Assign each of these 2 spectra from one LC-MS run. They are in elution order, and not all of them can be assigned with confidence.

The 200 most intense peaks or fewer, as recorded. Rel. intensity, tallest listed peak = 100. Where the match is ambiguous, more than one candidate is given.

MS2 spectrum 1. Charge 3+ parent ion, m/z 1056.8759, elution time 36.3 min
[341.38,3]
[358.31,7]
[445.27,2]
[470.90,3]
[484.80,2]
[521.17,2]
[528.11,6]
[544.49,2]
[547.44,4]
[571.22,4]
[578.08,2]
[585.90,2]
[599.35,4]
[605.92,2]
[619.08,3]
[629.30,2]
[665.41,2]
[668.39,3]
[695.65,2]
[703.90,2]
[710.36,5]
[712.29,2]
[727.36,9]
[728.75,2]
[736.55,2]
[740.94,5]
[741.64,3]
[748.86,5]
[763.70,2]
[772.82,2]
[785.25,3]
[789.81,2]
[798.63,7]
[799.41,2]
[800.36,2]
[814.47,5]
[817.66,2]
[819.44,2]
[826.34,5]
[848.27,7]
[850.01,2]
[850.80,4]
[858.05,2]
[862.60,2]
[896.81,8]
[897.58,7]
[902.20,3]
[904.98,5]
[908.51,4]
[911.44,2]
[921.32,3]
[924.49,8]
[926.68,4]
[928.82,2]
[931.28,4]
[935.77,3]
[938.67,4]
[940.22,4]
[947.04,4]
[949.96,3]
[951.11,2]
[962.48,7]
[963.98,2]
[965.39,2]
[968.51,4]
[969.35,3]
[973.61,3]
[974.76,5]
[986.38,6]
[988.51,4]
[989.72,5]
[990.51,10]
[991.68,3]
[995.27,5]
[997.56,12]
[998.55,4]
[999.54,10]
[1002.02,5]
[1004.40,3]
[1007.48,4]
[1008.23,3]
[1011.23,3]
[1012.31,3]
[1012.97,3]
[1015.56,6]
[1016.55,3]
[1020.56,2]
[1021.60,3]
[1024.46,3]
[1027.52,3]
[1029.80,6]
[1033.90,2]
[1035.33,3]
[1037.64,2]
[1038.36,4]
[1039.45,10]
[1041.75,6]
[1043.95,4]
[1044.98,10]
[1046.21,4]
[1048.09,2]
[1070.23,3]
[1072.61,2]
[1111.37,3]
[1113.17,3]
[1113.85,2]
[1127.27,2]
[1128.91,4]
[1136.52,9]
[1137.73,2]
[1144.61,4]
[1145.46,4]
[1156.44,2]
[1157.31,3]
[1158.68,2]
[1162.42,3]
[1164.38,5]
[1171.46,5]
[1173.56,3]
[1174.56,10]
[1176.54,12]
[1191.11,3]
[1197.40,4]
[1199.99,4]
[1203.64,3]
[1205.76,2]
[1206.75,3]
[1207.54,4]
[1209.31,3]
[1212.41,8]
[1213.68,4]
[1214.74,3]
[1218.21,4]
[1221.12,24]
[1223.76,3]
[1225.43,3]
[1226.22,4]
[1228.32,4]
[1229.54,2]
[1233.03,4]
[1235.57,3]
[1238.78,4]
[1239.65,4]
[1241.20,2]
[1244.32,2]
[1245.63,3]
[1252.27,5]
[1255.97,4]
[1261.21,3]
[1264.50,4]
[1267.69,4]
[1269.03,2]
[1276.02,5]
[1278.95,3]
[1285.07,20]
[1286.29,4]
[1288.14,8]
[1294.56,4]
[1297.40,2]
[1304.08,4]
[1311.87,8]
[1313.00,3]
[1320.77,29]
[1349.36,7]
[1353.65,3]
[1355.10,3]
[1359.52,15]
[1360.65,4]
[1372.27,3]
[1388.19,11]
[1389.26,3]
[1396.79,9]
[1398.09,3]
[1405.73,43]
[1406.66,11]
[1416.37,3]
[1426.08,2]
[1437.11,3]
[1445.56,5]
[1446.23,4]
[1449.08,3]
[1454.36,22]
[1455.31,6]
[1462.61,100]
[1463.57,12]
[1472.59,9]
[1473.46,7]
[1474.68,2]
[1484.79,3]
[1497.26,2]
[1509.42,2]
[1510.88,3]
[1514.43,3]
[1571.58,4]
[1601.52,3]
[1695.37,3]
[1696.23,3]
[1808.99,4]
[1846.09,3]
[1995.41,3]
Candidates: {"LM(+15.99)PTFYKNNEGDAVVINANYAVQAGLNPK as its M+1 isotope": 0.99}
Chemical formula: C141H219N37O44S
Intensity explained: 33%
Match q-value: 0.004
Observed mass: 3167.606 Da (M+1 peak)
Marked peaks: y6 at 599.35, y7 at 727.36, y8 at 826.34, y11 at 1174.56, y12 at 1245.63, y13 at 1359.52, y14 at 1472.59, y27^2 at 1454.36, b18^2 at 997.56, b22^2 at 1221.12, b23^2 at 1285.07, b24^2 at 1320.77, b27^2 at 1462.61, y22^2 or b20^2 at 1136.52, b22-H2O^2 or b22-NH3^2 at 1212.41, b26-H2O^2 or y26-H2O^2 at 1396.79, y26^2 or b26^2 at 1405.73, y13+i at 1360.65, y14+i at 1473.46

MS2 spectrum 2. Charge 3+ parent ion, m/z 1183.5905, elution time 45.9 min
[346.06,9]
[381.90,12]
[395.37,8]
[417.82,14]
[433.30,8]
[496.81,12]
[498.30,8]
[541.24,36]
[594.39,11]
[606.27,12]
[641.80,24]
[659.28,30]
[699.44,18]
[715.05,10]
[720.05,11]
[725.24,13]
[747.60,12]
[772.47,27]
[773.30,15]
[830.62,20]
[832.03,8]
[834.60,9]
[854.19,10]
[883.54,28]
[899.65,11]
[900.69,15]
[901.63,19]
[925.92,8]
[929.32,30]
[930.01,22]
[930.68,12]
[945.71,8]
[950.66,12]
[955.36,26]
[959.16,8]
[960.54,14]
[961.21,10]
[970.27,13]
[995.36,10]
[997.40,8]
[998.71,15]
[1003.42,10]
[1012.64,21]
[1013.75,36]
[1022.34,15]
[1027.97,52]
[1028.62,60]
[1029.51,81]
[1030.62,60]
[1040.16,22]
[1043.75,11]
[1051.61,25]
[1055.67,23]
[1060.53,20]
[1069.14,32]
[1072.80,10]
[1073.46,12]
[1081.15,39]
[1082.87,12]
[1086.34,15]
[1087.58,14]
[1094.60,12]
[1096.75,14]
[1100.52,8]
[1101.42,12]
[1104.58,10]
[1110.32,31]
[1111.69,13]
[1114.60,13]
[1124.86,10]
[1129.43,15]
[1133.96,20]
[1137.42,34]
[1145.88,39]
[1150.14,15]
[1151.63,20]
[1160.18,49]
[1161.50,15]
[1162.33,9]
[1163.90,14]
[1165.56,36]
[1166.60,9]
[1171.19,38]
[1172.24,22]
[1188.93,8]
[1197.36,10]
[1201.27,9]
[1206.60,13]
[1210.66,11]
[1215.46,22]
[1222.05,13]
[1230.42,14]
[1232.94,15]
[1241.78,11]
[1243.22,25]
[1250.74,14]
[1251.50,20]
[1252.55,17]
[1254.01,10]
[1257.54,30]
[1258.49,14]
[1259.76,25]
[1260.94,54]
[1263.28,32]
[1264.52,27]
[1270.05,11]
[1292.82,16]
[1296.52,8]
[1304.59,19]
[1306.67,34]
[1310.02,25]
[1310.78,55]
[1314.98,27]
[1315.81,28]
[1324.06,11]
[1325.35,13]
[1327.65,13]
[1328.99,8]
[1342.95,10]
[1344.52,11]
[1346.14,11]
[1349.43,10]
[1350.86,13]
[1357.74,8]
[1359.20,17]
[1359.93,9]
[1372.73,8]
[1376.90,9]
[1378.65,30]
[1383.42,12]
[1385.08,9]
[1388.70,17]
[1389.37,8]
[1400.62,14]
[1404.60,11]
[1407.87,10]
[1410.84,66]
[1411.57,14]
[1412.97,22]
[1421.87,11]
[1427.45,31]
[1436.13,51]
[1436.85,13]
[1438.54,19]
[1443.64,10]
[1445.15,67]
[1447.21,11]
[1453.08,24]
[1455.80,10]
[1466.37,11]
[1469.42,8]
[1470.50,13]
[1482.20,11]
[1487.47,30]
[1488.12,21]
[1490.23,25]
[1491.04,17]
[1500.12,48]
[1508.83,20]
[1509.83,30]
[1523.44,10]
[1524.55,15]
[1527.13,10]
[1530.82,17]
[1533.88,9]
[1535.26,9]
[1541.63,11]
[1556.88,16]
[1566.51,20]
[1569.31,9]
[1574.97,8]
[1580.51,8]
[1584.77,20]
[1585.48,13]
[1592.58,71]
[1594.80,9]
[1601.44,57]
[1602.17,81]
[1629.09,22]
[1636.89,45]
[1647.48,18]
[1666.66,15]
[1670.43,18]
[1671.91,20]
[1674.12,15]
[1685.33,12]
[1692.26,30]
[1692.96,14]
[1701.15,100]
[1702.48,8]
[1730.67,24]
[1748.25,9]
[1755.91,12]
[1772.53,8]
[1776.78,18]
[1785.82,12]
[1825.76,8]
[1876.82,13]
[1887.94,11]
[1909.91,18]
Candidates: {"SSDPTKVDVVTGATESSN(+0.98)TFIM(+15.99)YAEQLQNAAQK as its M+1 isotope": 0.45, "SSDPTKVDVVTGATESSNTFIM(+15.99)YAEQLQNAAQK as its M+2 isotope": 0.25, "SSDPTKVDVVTGATESSNTFIM(+15.99)YAEQ(+0.98)LQNAAQK as its M+1 isotope": 0.15}
Either deamidation, or the instrument picked a heavier isotope.
Observed mass: 3547.750 Da (M+1 peak)
Marked peaks (first sequence): y6 at 659.28, y7 at 772.47, y8 at 900.69, y9 at 1029.51, y10 at 1100.52, y12 at 1410.84, y20^2 at 1145.88, y23^2 at 1260.94, y25^2 at 1359.93, y28^2 at 1530.82, b9 at 929.32, b10 at 1028.62, b16 at 1574.97, b18 at 1776.78, b26^2 at 1388.70, b27^2 at 1445.15, b29^2 at 1566.51, b30^2 at 1602.17, b32^2 at 1701.15, y7+i at 773.30, y9+i at 1030.62

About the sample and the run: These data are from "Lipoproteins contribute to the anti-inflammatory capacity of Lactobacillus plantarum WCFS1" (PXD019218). organism=Lactiplantibacillus plantarum WCFS1. Sample conditions: strain: WCFS1; material: culture supernatant proteins; medium: chemically defined medium; extract: TCA precipitation, SDS-PAGE gel slices; genotype: lgt deletion mutant; fraction: gel slice 5. Enzymatic digestion was performed using trypsin. MS instrument: LTQ Orbitrap | fragmentation: CID. Low-resolution MS/MS; allow 0.5 m/z on fragment masses.